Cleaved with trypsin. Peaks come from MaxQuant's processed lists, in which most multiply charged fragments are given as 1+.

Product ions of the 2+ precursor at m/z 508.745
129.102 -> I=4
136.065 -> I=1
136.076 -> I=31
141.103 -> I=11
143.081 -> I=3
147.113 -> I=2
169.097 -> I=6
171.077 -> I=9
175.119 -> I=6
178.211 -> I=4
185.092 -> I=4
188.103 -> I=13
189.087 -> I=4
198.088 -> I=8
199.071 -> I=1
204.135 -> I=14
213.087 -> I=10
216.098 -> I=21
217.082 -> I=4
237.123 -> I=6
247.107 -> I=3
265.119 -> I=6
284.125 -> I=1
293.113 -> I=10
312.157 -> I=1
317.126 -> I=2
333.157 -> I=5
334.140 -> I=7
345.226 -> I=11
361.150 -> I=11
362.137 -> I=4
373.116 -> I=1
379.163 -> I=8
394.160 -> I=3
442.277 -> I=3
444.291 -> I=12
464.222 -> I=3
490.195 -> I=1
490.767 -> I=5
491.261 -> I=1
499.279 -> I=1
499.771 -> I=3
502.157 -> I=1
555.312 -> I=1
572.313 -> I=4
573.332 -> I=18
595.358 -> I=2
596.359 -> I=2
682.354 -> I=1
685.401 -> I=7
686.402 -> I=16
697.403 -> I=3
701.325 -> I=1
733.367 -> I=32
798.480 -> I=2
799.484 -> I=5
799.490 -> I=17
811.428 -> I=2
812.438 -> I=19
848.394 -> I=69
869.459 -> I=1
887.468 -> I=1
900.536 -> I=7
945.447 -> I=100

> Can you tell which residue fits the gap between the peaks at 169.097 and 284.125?
The residue mass of aspartate (D) is 115.027, which matches the gap of 115.028.

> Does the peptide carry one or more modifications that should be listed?
Yes (carbamidomethylation on C4).

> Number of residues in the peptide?
Length: 9 residues.

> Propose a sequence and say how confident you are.
  APDC[Carbamidomethyl]EVGLR: 0.99

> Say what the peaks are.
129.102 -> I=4 unassigned
136.065 -> I=1 unassigned
136.076 -> I=31 unassigned
141.103 -> I=11 a2
143.081 -> I=3 unassigned
147.113 -> I=2 unassigned
169.097 -> I=6 b2
171.077 -> I=9 unassigned
175.119 -> I=6 y1
178.211 -> I=4 unassigned
185.092 -> I=4 int PD-CO
188.103 -> I=13 unassigned
189.087 -> I=4 unassigned
198.088 -> I=8 unassigned
199.071 -> I=1 unassigned
204.135 -> I=14 unassigned
213.087 -> I=10 int PD
216.098 -> I=21 unassigned
217.082 -> I=4 unassigned
237.123 -> I=6 unassigned
247.107 -> I=3 unassigned
265.119 -> I=6 unassigned
284.125 -> I=1 b3
293.113 -> I=10 unassigned
312.157 -> I=1 unassigned
317.126 -> I=2 unassigned
333.157 -> I=5 unassigned
334.140 -> I=7 unassigned
345.226 -> I=11 y3
361.150 -> I=11 unassigned
362.137 -> I=4 unassigned
373.116 -> I=1 int PDC[Carbamidomethyl]
379.163 -> I=8 unassigned
394.160 -> I=3 unassigned
442.277 -> I=3 unassigned
444.291 -> I=12 y4
464.222 -> I=3 y8-H2O++
490.195 -> I=1 unassigned
490.767 -> I=5 unassigned
491.261 -> I=1 unassigned
499.279 -> I=1 unassigned
499.771 -> I=3 unassigned
502.157 -> I=1 int PDC[Carbamidomethyl]E
555.312 -> I=1 unassigned
572.313 -> I=4 unassigned
573.332 -> I=18 y5
595.358 -> I=2 unassigned
596.359 -> I=2 unassigned
682.354 -> I=1 unassigned
685.401 -> I=7 unassigned
686.402 -> I=16 unassigned
697.403 -> I=3 unassigned
701.325 -> I=1 unassigned
733.367 -> I=32 y6
798.480 -> I=2 unassigned
799.484 -> I=5 unassigned
799.490 -> I=17 unassigned
811.428 -> I=2 unassigned
812.438 -> I=19 unassigned
848.394 -> I=69 y7
869.459 -> I=1 unassigned
887.468 -> I=1 unassigned
900.536 -> I=7 unassigned
945.447 -> I=100 y8

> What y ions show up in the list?
y1, y3, y4, y5, y6, y7 and y8.